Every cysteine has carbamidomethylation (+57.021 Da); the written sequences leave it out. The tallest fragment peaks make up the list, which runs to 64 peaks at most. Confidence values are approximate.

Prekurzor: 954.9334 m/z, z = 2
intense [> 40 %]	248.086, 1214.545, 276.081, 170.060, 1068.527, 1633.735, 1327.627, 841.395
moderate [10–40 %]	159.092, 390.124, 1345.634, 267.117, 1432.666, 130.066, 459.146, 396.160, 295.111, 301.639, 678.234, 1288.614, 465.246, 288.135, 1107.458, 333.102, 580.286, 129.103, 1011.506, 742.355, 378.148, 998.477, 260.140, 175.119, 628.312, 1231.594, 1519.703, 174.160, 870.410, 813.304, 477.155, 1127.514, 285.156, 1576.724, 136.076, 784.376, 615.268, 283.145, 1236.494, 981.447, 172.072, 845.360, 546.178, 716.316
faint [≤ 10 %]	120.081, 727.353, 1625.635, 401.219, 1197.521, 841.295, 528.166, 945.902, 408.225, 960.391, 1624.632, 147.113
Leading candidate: MYTWLSEQQNYGGGFK
Match probability: 99%
Next best: none found
Elemental formula: C87H121N21O26S; Theoretical neutral mass: 1907.8512 Da; Mass error: +0.5 ppm; Matched intensity: 33%; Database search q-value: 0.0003; Measured neutral mass: 1907.852 Da
Assignments:
* 147.113 = y1
* 408.225 = y4
* 465.246 = y5
* 628.312 = y6
* 742.355 = y7
* 870.410 = y8
* 998.477 = y9
* 1127.514 = y10
* 1214.545 = y11
* 1327.627 = y12
* 295.111 = b2
* 396.160 = b3
* 129.103 = y1-H2O
* 981.447 = y9-NH3
* 1197.521 = y11-NH3
* 378.148 = b3-H2O
* 267.117 = a2
* 172.072 = int. GGG
* 401.219 = int. TWL
* 120.081 = imm F
* 136.076 = imm Y
* 159.092 = imm W

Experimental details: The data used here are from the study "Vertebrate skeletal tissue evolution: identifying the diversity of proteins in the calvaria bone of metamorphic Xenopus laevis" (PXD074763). The sample originates from Xenopus laevis. Stage NF60 calvaria cleaned with collagenase/trypsin and dried, chondroitinase-treated, then extracted sequentially with 4 M guanidine (E1) and 0.5 M EDTA (E2). SP3 cleanup and trypsin digestion, reversed-phase nanoLC on UltiMate 3000 with Q Exactive HF-X, HCD. Sample conditions: material: calvaria bone (frontoparietal); time: stage NF60 (metamorphic tadpole). The peptides come from proteins digested with trypsin. Data were collected with HCD fragmentation on Q Exactive HF-X.